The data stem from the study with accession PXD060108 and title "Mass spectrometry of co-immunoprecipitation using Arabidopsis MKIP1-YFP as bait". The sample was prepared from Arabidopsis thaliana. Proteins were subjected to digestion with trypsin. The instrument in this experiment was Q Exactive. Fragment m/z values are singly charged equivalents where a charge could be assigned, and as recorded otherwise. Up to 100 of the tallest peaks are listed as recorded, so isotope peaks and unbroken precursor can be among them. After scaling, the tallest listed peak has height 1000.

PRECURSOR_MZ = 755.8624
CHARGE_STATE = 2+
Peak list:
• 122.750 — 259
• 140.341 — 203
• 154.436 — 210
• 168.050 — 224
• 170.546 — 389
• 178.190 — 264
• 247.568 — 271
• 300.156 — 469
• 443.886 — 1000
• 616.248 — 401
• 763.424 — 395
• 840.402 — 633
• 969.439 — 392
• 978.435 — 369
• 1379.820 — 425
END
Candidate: EGLLEEGFSTWSR
Confidence: fairly confident
Mods: none | Explained intensity: 25% | Backbone bonds with an ion: 3 of 12 | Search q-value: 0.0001 | Precursor neutral mass: 1509.710 Da
Fragment annotation: 840.40 y7, 300.16 b3, 969.44 y8